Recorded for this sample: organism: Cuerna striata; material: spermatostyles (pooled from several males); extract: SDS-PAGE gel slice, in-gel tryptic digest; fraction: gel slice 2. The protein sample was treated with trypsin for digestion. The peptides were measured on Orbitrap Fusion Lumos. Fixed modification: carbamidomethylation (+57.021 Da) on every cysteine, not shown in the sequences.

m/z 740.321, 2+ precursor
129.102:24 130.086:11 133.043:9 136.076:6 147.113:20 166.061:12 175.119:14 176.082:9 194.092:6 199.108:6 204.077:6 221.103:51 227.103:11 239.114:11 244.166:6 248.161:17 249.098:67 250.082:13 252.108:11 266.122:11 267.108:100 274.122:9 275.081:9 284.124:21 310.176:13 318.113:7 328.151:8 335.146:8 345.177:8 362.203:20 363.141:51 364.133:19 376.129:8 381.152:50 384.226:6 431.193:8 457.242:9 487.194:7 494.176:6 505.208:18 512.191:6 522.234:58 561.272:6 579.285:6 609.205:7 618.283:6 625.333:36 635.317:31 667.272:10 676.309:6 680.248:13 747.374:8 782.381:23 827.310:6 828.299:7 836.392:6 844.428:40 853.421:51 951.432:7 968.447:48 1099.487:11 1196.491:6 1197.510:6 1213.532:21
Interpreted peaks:
y1 +K 147.113
y2 +T 248.161
y3 +N 362.203
y4 +C 522.234
y5 +L 635.317
y6 +F 782.381
y7 +A 853.421
y8 +N(+0.98) 968.447
y9 +M 1099.487
y10 +N 1213.532
b2 +EH 267.108
b3 +N 381.152
b4 +M 512.191
b11++ 667.272
y1-H2O 129.102
y1-NH3 130.086
y3-NH3 345.177
y4-NH3 505.208
y7-NH3 836.392
y8-NH3 951.432
b2-H2O 249.098
b3-H2O 363.141
b4-H2O 494.176
b5-H2O 609.205
b6-H2O 680.248
b7-H2O 827.310
b7-NH3 828.299
a2 239.114
int(HN) 252.108
int(LC) 274.122
int(CN) 275.081
int(MN(+0.98)A) 318.113
int(CNT) 376.129
imm C(cam) 133.043
Suggested sequence: EHNMN(+0.98)AFLCNTK
Reliability: 99%
Mods: deamidation on N5
Molecular formula: C61H94N18O21S2
Intensity explained: 67%
Backbone bonds with an ion: 10 of 11
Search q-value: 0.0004
Residues the ladder does not order: E1-H2